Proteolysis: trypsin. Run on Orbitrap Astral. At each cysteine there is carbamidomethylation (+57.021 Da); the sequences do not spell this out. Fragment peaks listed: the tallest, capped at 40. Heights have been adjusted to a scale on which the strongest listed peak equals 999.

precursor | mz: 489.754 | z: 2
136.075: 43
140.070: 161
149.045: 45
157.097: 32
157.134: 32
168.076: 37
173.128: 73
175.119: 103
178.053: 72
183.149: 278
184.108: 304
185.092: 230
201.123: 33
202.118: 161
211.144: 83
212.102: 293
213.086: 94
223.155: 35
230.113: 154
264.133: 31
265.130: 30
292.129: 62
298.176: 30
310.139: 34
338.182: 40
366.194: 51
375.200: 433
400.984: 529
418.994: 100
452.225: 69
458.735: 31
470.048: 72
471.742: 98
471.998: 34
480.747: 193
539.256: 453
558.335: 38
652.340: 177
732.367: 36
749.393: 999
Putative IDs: {"QTPISNYR": "99%"}
Calculated mass: 977.4930 Da | Cleavages seen: 6 of 7 | Neutral mass: 977.493 Da
Peak annotations:
136.075: 43 immonium Y
140.070: 161 ?
149.045: 45 ?
157.097: 32 ?
157.134: 32 ?
168.076: 37 ?
173.128: 73 internal IS-28
175.119: 103 y1
178.053: 72 ?
183.149: 278 internal PI-28
184.108: 304 ?
185.092: 230 ?
201.123: 33 internal IS
202.118: 161 a2
211.144: 83 internal PI
212.102: 293 b2-18
213.086: 94 b2-17
223.155: 35 ?
230.113: 154 b2
264.133: 31 ?
265.130: 30 ?
292.129: 62 ?
298.176: 30 internal PIS
310.139: 34 b3-17
338.182: 40 y2
366.194: 51 y6-18(2+)
375.200: 433 y6(2+)
400.984: 529 ?
418.994: 100 ?
452.225: 69 y3
458.735: 31 ?
470.048: 72 ?
471.742: 98 ?
471.998: 34 ?
480.747: 193 precursor-18(2+)
539.256: 453 y4
558.335: 38 ?
652.340: 177 y5
732.367: 36 y6-17
749.393: 999 y6